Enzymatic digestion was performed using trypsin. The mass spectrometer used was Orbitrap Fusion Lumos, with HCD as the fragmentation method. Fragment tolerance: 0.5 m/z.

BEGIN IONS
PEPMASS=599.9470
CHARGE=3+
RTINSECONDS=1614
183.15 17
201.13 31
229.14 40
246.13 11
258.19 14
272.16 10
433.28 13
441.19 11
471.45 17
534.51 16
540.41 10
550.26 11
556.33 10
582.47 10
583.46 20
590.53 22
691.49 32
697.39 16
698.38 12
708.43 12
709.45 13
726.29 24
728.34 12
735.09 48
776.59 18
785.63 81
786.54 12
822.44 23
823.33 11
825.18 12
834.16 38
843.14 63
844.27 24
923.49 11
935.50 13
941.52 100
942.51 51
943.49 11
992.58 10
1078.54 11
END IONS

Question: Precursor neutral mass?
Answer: 1796.819 Da, found by subtracting 1.00728 from the m/z and multiplying the difference by 3.

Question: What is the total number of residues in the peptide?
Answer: Residues: 16.

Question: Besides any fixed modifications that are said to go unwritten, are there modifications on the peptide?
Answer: No, none to report.

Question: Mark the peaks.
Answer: 941.52 y8, 785.63 y14^2, 843.14 y15^2, 942.51 y8 13C, 735.09 y13^2, 229.14 b2, 691.49 y12^2, 201.13 a2, 583.46 y10^2, 776.59 y14-H2O^2, 471.45 y8^2, 697.39 y6, 258.19 y2-NH3, 433.28 y4, 923.49 y8-H2O, 1078.54 y9

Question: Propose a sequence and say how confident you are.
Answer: LDTSSESHPFYTGTQK - 0.99

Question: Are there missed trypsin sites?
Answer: There are none.

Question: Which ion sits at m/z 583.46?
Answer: The ion at m/z 583.46 is y10^2, corresponding to the last 10 residues (SHPFYTGTQK), charge 2+.

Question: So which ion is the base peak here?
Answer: m/z 941.52 is labelled y8, which refers to the last 8 residues (PFYTGTQK), charge 1+.

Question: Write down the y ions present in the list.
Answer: y4, y6, y8, y9, y10, y12, y13, y14 and y15.